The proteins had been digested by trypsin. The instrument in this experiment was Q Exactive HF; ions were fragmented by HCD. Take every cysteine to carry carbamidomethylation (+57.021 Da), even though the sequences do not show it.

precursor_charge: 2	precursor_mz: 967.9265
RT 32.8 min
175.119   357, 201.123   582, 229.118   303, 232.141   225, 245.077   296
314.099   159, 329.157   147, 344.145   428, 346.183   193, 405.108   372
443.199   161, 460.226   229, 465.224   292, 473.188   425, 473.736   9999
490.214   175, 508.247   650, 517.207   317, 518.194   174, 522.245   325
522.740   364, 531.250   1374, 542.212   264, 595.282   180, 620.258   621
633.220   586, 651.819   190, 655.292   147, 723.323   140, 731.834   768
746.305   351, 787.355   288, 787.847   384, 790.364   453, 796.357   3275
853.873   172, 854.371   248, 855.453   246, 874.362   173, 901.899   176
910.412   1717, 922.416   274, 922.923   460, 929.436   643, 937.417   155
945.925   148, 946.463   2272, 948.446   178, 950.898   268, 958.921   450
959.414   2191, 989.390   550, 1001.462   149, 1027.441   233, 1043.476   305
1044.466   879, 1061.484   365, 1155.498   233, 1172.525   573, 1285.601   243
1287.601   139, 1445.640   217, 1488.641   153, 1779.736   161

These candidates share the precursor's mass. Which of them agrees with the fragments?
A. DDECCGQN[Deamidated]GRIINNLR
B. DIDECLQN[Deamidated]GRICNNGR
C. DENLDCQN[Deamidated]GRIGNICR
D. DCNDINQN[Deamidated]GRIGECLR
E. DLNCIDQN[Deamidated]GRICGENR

Option B. Matching the b and y ions to the spectrum gives 2 for A, 22 for B, 3 for C, 2 for D and 4 for E.

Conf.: 99%
Annotation:
175.119,y1
201.123,a2
229.118,b2
232.141,y2
245.077,internal DE
329.157,y3-NH3
344.145,b3
346.183,y3
405.108,internal DEC
443.199,y4-NH3
460.226,y4
465.224,y8-NH3++
473.188,b4
473.736,y8++
517.207,internal CLQN[Deamidated]
518.194,internal IDEC
522.740,y9-NH3++
531.250,y9++
595.282,y10++
620.258,y5
633.220,b5
651.819,y11++
723.323,y12-NH3++
731.834,y12++
746.305,b6
787.355,y13-H2O++
787.847,y13-NH3++
796.357,y13++
853.873,y14++
854.371,y14++ M+1
874.362,b7
901.899,y15-NH3++
910.412,y15++
929.436,y8-NH3
946.463,y8
958.921,parent-H2O++
959.414,parent-NH3++
989.390,b8
1044.466,y9-NH3
1061.484,y9
1172.525,y10-NH3
1285.601,y11-NH3
1445.640,y12-NH3